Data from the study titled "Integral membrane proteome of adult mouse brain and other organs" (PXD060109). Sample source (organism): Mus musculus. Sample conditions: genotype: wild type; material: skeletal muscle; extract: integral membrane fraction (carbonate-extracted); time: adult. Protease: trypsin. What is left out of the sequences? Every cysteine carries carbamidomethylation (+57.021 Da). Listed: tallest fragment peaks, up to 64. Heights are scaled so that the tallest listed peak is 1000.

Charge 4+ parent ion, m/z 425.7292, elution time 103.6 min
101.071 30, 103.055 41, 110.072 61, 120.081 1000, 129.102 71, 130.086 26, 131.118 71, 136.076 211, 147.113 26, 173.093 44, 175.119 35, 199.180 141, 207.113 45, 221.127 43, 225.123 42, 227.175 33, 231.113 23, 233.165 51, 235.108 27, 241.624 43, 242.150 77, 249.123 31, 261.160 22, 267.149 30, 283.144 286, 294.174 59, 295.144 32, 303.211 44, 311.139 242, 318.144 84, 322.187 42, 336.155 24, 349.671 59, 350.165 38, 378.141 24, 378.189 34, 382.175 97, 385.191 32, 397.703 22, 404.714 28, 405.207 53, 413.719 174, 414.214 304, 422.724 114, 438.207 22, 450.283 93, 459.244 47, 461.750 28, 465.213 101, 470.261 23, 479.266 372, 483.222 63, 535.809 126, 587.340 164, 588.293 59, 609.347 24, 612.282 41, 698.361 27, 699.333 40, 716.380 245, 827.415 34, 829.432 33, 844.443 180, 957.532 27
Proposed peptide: FYATFLIQEHFRK
Confidence: 99%
Modifications: none
Formula: C83H118N20O19
Intensity explained: 85%
Bonds covered: 11 of 12
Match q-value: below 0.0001
Protein match: Voltage-dependent L-type calcium channel subunit alpha-1S (Cacna1s, Q02789)
Taxon: Mus musculus
Observed mass: 1698.888 Da
Residues the ladder does not order: F1-Y2
Ion assignments: {"imm F": 120.081, "y7(2+)": 479.266, "y6-NH3(2+)": 414.214, "a2": 283.144, "y5": 716.380, "b2": 311.139, "imm Y": 136.076, "y6": 844.443, "y6-H2O(2+)": 413.719, "y4": 587.340, "internal LI-CO": 199.180, "y8(2+)": 535.809, "y6(2+)": 422.724, "b4-H2O": 465.213, "b3": 382.175, "y3": 450.283, "internal YAT-H2O": 318.144, "internal IQ": 242.150, "y1-H2O": 129.102, "b4": 483.222, "imm H": 110.072, "y4(2+)": 294.174, "internal FL-CO": 233.165, "internal YA-CO": 207.113, "y2": 303.211, "internal AT": 173.093, "internal TF-CO": 221.127, "b5-H2O": 612.282, "y6-NH3": 827.415, "internal LI": 227.175, "internal TF": 249.123, "imm Q": 101.071, "internal YA": 235.108, "y7": 957.532, "y1": 147.113, "y1-NH3": 130.086, "internal YAT": 336.155, "y9(2+)": 609.347, "y7-H2O(2+)": 470.261, "internal TF-H2O": 231.113, "internal FL": 261.160}